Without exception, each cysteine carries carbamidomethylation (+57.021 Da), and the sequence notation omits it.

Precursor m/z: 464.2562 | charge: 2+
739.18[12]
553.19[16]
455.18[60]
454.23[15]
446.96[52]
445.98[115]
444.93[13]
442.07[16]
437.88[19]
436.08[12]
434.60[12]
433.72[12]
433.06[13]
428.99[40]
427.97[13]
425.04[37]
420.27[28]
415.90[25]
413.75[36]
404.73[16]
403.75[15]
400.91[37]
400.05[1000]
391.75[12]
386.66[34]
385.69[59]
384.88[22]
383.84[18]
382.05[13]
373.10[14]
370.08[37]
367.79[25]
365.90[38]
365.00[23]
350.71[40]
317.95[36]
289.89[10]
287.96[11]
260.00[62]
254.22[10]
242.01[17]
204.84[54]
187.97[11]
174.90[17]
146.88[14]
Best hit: TSGEKHLR (good, 90%)
Molecular formula: C38H66N14O13
Monoisotopic mass: 926.4934 Da
Precursor mass error: +4.8 ppm
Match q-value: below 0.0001
From protein: Large ribosomal subunit protein bL32 (rpmF, P0A7N5)
Species: Escherichia coli
Order taken from the database: S2-R8
Fragment matches: y7(2+) = 413.75

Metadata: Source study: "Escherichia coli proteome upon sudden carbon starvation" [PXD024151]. Sample from Escherichia coli. Recorded for this sample: material: cells. Digestion: trypsin. Fragmentation by CID; spectra measured on LTQ Orbitrap Elite. The fragment scans are low resolution (about ±0.5 m/z).